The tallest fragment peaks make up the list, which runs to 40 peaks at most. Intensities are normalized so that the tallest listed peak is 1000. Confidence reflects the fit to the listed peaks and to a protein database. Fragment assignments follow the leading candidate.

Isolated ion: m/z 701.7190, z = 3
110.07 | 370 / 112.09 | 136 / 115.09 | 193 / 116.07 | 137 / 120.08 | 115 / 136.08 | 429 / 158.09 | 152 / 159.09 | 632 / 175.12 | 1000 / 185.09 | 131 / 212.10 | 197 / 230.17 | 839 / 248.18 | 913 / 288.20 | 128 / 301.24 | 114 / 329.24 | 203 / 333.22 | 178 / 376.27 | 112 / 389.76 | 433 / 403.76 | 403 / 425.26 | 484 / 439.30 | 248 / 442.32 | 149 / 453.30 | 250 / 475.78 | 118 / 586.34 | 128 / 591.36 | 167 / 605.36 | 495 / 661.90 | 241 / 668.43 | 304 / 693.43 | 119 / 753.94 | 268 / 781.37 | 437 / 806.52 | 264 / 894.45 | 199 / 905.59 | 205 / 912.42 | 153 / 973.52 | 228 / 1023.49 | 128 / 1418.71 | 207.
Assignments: 175.12 [y1] | 230.17 [whole tag] | 605.36 [b9(2+)] | 781.37 [y6] | 136.08 [immonium Y] | 668.43 [b4-NH3] | 753.94 [b12(2+)] | 661.90 [b10(2+)] | 1418.71 [y12] | 329.24 [b1] | 894.45 [y7] | 158.09 [y1-NH3] | 442.32 [b2] | 112.09 [immonium R-NH3] | 1023.49 [y8] | 475.78 [b7-NH3(2+)] | 301.24 [a1]
Ranked matches:
1. [+229.1629]-VLSRPNALELPSMYQR - confident
Chemical formula: C90[13C]4H156N25[15N]O26S
Calculated monoisotopic mass: 2102.1509 Da
Mass error: -7.5 ppm
Bonds covered: 8 of 15
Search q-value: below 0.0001
Residues whose order the peaks leave open: S3-R4, P5-L8, P11-S12, M13-Q15

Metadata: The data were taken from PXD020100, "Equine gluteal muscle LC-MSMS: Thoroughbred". Material from Equus caballus was analysed. Sample details: strain: Thoroughbred; material: gluteus medius muscle; mixed groups: 5 RER-susceptible and 5 control horses in one TMT11 multiplex. Digestion was done with trypsin. The instrument in this experiment was Q Exactive HF.